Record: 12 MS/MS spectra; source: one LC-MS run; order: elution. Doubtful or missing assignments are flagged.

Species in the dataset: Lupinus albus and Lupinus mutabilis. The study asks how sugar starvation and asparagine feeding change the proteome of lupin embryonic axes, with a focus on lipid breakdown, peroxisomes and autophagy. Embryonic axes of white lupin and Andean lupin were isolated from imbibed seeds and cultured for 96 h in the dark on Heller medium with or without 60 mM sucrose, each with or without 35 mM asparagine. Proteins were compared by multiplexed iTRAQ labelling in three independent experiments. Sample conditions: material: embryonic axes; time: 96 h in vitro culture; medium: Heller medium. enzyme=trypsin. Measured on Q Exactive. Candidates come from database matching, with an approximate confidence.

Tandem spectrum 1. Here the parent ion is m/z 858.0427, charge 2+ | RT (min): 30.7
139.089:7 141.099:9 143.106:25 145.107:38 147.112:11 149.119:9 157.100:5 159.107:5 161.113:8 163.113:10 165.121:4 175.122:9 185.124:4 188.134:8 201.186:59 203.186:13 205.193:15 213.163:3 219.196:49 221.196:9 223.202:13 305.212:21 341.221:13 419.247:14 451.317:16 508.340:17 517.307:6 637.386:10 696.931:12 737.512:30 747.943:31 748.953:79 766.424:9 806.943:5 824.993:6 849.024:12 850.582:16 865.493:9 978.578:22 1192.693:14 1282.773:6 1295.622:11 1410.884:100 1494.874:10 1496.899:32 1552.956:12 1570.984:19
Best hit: [iTRAQ8plex]-K[iTRAQ8plex]LVEEGK[iTRAQ8plex] [95%]
PTMs: an iTRAQ 8-plex tag on the N-terminus, an iTRAQ 8-plex tag on K1 and an iTRAQ 8-plex tag on K7 | Calculated monoisotopic mass: 1714.0757 Da | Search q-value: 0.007 | Precursor neutral mass: 1714.071 Da | Residues whose order the peaks leave open: none
Annotation: [(305.212, "intact tag"), (451.317, "y1"), (508.340, "y2"), (637.386, "y3"), (737.512, "b1"), (766.424, "y4"), (865.493, "y5"), (978.578, "y6")]

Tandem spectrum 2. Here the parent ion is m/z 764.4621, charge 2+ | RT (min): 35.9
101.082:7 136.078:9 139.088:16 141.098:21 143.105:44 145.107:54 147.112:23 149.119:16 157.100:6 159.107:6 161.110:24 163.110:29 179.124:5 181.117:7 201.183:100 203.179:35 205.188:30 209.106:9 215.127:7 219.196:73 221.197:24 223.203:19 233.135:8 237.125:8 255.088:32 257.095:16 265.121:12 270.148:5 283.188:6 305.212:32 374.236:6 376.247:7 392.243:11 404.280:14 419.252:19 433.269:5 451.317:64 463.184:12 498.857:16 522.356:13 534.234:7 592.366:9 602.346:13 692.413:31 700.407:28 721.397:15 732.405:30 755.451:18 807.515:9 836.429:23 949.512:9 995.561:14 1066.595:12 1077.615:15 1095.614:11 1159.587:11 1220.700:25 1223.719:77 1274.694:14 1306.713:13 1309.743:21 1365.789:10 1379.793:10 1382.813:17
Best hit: [iTRAQ8plex]-SLSEVVSAK[iTRAQ8plex] [65%]
Precursor neutral mass: 1526.910 Da
Annotation: [(305.212, "intact tag"), (392.243, "b1"), (451.317, "y1"), (522.356, "y2"), (592.366, "b3"), (721.397, "b4"), (755.451, "prec-H2O^2+"), (807.515, "y5"), (1077.615, "b8")]

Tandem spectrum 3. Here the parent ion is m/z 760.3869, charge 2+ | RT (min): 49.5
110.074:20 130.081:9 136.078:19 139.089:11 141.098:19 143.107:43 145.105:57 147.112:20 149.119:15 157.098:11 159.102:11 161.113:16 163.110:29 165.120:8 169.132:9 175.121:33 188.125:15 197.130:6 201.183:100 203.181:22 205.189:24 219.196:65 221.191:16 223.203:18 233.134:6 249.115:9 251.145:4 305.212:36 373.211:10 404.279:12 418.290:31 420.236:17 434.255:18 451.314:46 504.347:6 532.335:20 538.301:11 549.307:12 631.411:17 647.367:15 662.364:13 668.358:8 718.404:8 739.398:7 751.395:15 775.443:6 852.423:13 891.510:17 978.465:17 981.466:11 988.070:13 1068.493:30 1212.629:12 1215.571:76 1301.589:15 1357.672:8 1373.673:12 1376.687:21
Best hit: [iTRAQ8plex]-FSEANETYVR [90%]
PTMs: an iTRAQ 8-plex tag on the N-terminus | Calculated monoisotopic mass: 1518.7621 Da | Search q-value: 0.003 | Precursor neutral mass: 1518.759 Da | Residues whose order the peaks leave open: N5-E6, T7-V9
Annotation: [(136.078, "Y immonium"), (175.121, "y1"), (305.212, "intact tag"), (538.301, "y4"), (668.358, "b3"), (739.398, "b4"), (751.395, "prec-H2O^2+"), (852.423, "y7"), (981.466, "y8"), (1068.493, "y9")]

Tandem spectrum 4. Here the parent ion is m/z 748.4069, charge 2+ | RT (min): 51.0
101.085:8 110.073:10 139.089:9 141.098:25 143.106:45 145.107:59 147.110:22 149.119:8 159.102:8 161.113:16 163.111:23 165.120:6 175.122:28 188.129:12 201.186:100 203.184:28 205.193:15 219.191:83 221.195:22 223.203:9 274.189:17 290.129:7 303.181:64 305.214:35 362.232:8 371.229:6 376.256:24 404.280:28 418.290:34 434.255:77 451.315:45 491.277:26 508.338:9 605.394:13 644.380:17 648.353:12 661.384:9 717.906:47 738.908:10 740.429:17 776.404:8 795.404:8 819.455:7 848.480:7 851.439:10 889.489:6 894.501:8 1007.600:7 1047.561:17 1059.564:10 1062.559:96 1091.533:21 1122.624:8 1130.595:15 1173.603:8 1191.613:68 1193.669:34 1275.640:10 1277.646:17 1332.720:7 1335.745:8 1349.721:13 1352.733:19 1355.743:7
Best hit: [iTRAQ8plex]-EPAVFTGSEVR [70%]
Precursor neutral mass: 1494.799 Da
Annotation: [(175.122, "y1"), (274.189, "y2"), (305.214, "intact tag"), (434.255, "b1"), (795.404, "y7"), (848.480, "b5"), (1062.559, "y10")]

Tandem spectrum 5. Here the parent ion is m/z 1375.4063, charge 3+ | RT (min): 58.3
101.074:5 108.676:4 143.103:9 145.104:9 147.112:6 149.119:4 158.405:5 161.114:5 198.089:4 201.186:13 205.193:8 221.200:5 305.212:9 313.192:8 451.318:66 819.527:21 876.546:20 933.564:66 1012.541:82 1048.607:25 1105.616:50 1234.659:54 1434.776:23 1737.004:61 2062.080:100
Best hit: no confident match
Precursor neutral mass: 4123.197 Da

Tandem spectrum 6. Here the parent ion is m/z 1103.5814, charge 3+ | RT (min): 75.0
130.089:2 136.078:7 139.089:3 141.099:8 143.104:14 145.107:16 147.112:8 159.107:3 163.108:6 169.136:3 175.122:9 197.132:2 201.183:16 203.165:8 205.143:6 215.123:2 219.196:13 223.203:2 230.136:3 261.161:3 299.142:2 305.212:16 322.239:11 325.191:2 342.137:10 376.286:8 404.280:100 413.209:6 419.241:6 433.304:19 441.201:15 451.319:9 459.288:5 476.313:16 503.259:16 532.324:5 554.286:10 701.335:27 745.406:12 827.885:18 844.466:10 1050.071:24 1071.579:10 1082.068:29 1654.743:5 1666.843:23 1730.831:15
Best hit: no confident match
Precursor neutral mass: 3307.722 Da

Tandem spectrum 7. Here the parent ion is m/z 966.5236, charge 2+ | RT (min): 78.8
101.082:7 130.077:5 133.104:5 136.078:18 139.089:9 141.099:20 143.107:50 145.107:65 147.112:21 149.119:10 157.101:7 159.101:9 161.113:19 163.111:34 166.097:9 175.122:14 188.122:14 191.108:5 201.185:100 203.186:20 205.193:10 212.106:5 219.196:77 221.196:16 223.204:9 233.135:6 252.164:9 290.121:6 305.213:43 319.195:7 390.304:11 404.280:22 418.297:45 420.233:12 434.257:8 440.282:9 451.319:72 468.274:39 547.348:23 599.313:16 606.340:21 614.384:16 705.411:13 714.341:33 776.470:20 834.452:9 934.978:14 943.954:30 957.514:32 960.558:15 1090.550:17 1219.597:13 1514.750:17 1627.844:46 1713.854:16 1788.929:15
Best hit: [iTRAQ8plex]-IEWNQDEVYK[iTRAQ8plex] [85%]
PTMs: an iTRAQ 8-plex tag on the N-terminus and an iTRAQ 8-plex tag on K10 | Calculated monoisotopic mass: 1931.0250 Da | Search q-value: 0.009 | Precursor neutral mass: 1931.033 Da | Residues whose order the peaks leave open: W3-Q5
Annotation: [(136.078, "Y immonium"), (305.213, "intact tag"), (390.304, "a1"), (418.297, "b1"), (451.319, "y1"), (547.348, "b2"), (614.384, "y2"), (957.514, "y5"), (1090.550, "b6"), (1219.597, "b7"), (1514.750, "y9")]

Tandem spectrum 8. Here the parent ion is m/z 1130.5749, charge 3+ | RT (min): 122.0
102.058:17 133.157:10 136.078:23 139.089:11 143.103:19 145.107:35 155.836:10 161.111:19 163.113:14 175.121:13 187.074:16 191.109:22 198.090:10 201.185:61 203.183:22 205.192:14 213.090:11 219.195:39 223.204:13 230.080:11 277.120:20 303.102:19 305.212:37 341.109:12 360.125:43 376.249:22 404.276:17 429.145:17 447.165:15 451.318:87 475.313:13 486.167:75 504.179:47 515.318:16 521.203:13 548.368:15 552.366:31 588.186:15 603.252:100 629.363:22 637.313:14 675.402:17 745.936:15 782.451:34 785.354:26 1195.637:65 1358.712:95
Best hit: unassigned
Precursor neutral mass: 3388.703 Da

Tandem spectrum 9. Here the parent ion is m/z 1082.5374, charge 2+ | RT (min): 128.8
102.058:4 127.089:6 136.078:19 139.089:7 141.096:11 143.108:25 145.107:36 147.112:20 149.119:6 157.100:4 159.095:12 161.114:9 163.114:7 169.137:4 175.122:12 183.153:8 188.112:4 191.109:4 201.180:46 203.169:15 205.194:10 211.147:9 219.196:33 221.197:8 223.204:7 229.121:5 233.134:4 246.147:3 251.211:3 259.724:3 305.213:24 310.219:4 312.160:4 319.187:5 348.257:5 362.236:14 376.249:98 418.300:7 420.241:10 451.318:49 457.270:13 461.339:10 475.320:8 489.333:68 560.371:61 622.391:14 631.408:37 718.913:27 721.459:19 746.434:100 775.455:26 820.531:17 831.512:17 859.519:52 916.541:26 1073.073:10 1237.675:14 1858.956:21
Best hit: none found
Precursor neutral mass: 2163.060 Da

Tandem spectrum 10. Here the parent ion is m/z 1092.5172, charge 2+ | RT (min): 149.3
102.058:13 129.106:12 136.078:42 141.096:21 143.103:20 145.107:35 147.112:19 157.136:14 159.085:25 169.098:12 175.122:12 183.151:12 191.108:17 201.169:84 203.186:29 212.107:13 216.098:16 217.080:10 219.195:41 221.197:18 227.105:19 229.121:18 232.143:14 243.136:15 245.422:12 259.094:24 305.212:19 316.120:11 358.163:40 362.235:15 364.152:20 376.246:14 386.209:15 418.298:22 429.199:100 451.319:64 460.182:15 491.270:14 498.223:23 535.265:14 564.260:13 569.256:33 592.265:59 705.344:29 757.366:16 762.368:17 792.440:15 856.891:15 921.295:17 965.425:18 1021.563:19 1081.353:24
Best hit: not identified
Precursor neutral mass: 2183.020 Da

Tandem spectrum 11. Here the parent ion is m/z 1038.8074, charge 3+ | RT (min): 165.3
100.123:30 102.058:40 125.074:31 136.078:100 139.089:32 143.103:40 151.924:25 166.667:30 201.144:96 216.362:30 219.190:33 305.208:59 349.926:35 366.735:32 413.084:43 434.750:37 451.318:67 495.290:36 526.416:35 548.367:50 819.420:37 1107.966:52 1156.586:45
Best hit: no reliable match
Precursor neutral mass: 3113.400 Da

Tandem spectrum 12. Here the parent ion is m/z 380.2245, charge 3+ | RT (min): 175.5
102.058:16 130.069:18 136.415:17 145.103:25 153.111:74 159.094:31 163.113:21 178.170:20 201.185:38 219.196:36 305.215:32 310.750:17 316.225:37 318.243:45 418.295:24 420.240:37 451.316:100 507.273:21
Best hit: unidentified
Precursor neutral mass: 1137.652 Da